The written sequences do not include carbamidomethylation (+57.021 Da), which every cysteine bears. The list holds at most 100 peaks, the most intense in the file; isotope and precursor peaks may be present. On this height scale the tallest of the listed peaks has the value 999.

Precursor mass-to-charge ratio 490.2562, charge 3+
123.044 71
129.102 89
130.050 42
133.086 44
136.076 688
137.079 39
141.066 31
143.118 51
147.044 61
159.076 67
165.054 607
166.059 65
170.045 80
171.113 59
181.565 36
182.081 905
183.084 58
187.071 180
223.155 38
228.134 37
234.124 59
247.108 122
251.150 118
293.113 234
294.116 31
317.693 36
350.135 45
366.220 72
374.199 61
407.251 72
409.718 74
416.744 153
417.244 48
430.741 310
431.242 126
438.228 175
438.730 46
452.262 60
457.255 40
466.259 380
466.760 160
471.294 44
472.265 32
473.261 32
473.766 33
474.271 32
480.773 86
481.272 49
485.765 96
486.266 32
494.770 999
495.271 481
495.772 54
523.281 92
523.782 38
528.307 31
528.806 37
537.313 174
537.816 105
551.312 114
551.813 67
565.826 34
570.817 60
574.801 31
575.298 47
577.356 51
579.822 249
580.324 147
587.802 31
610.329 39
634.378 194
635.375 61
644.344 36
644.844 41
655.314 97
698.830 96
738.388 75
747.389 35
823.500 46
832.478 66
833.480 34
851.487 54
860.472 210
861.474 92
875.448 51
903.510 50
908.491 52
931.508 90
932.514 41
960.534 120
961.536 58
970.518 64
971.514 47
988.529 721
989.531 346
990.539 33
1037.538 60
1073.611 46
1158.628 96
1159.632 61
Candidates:
  LHRLGGPEAGLGEY: good, 90%
Mods: none
Elemental formula: C65H101N19O20
Explained intensity: 71%
Backbone bonds with an ion: 11 of 13
Labelled peaks: 182.08 = y1; 251.15 = b2; 407.25 = b3; 577.36 = b5; 634.38 = b6; 317.69 = b6 2+; 366.22 = b7 2+; 860.47 = b8; 430.74 = b8 2+; 931.51 = b9; 466.26 = b9 2+; 988.53 = b10; 494.77 = b10 2+; 551.31 = b11 2+; 1158.63 = b12; 579.82 = b12 2+; 644.34 = b13 2+; 293.11 = y2-H2O; 350.14 = y3-H2O; 457.26 = b9-H2O 2+; 970.52 = b10-H2O; 485.77 = b10-H2O 2+; 570.82 = b12-H2O 2+; 223.16 = a2; 832.48 = a8; 903.51 = a9; 960.53 = a10; 143.12 = int(LG-CO); 159.08 = int(GE-CO); 171.11 = int(LG); 187.07 = int(GE); 228.13 = int(LGG); 136.08 = imm Y; 137.08 = imm Y 13C; 183.08 = y1 13C; 294.12 = y2-H2O 13C; 431.24 = b8 2+ 13C; 466.76 = b9 2+ 13C; 486.27 = b10-H2O 2+ 13C; 495.27 = b10 2+ 13C; 495.77 = b10 2+ 13C2; 551.81 = b11 2+ 13C; 580.32 = b12 2+ 13C; 635.38 = b6 13C; 644.84 = b13 2+ 13C; 833.48 = a8 13C; 861.47 = b8 13C; 932.51 = b9 13C; 961.54 = a10 13C; 971.51 = b10-H2O 13C; 989.53 = b10 13C; 990.54 = b10 13C2; 1159.63 = b12 13C

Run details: Organism(s): Homo sapiens. enzyme=chymotrypsin. Acquisition: HCD on Orbitrap Eclipse.